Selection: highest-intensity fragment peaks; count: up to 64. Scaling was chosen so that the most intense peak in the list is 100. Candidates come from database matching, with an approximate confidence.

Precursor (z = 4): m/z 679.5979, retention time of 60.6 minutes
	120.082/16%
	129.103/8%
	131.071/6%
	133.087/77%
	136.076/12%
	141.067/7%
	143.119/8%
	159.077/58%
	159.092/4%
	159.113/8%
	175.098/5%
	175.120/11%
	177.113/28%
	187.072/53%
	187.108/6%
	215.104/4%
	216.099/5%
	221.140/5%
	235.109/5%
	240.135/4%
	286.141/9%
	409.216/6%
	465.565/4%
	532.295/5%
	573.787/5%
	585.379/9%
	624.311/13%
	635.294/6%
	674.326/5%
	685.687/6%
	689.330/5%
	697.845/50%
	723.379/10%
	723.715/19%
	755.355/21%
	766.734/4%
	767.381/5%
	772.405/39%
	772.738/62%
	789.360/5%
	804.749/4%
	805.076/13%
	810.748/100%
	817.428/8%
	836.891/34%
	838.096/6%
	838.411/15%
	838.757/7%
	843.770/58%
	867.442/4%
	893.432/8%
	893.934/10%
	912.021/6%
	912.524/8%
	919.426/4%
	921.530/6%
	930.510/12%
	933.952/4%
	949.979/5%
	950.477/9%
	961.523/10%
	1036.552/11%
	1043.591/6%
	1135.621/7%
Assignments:
- y(17)^2, 949.979
- y(18)^3 +R, 685.687
- y(19)^3 +L, 723.379
- y(20)^3 +F, 772.405
- y(21)^3 +D, 810.748
- y(22)^3 +V, 843.770
- y(23)^3 +A, 867.442
- b(2) +DA, 187.072
- b(3) +V, 286.141
- b(7), 817.428
- b(7)^2, 409.216
- y(12)-18^2, 689.330
- a(2), 159.077
- int DFLR, 532.295
- F immonium, 120.082
- W immonium, 159.092
- y(19)^3 M+1, 723.715
- y(20)^3 M+1, 772.738
- y(17)^2 M+1, 950.477
Putative peptide: DAVDFLRGHLVPKEMSLWESLGES
Reliability: high, 90%
Elemental formula: C121H187N31O38S
Monoisotopic mass: 2714.3374 Da
Precursor mass error: +9.2 ppm
Matched intensity: 49%
Taxon: Homo sapiens
Observed mass: 2714.362 Da

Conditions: The sample was sourced from Homo sapiens. Fragmentation by HCD.